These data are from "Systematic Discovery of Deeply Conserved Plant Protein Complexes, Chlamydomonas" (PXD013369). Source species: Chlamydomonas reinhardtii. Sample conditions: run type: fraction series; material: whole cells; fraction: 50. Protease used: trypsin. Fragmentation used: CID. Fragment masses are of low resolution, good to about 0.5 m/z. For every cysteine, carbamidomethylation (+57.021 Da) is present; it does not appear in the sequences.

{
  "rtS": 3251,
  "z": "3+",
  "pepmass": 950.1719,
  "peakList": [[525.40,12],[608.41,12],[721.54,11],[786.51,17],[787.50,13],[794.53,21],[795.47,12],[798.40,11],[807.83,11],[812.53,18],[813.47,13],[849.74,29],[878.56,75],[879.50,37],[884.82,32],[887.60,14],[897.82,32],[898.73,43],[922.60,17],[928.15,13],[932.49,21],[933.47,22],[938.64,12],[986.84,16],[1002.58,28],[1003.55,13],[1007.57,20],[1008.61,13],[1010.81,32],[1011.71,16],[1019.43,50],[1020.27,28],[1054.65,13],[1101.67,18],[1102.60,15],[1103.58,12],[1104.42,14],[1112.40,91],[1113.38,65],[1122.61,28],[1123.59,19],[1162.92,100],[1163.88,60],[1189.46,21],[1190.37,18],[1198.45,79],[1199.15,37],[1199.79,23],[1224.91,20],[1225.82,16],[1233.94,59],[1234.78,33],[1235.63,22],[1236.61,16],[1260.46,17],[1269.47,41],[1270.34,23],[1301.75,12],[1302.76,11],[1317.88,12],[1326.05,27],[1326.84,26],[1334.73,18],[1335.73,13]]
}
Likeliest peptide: VVLAAATWQNPHLIVLDEPTNYLDR
Est. probability: 99%
Mods: none
Chemical formula: C130H202N34O38
Theoretical neutral mass: 2847.4919 Da
Error: +0.7 ppm
Backbone bonds with an ion: 14 of 24
Protein: Elongation factor 3 (CHLRE_04g222700v5, A8ISZ1)
Organism: Chlamydomonas reinhardtii
Observed mass: 2847.494 Da
Stretches of unproven order: Q9-N10, H12-I14, P19-R25
Assignments: 525.40 (b6); 608.41 (b7-H2O); 794.53 (b8-H2O); 795.47 (b8-H2O iso1); 807.83 (b15 2+); 812.53 (b8); 849.74 (y14 2+); 878.56 (y7); 879.50 (y7 iso1); 897.82 (y15 2+); 922.60 (b9-H2O); 1007.57 (y8); 1008.61 (y8 iso1); 1019.43 (y17 2+); 1054.65 (b10); 1112.40 (y18 2+); 1122.61 (y9); 1123.59 (y9 iso1); 1162.92 (y19 2+); 1198.45 (y20 2+); 1233.94 (y21 2+); 1269.47 (y22 2+); 1326.05 (y23 2+); 1334.73 (y11); 1335.73 (y11 iso1)